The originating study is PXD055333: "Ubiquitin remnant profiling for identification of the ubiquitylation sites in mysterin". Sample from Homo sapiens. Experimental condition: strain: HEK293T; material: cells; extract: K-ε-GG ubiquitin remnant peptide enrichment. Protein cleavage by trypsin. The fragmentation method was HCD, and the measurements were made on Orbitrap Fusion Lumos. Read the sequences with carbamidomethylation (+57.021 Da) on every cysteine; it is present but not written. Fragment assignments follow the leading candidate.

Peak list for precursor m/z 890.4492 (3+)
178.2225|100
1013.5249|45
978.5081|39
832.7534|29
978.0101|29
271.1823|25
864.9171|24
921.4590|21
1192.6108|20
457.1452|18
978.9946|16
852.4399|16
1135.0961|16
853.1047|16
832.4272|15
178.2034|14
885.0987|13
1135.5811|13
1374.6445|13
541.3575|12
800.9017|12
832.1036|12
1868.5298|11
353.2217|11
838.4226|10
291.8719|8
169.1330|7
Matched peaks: {"541.3575": "y4", "271.1823": "y4^2", "800.9017": "y15^2", "864.9171": "y16^2 +Q", "921.4590": "y17^2 +L", "978.0101": "y18^2 +L", "1013.5249": "y19^2 +A", "978.5081": "y18^2+i"}
Putative peptide: SAQDK(+114.04)ALLQMVEAAGAAEDDPLRR, probable, 90%
Modified residues: a diglycine remnant of ubiquitin on K5
Chemical formula: C110H185N35O40S
Precursor error: +0.7 ppm
Cleavages seen: 6 of 23
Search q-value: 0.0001
Species: Homo sapiens
Measured neutral mass: 2668.326 Da
Order not shown by the fragments: S1-K5, M10-D20, P21-R24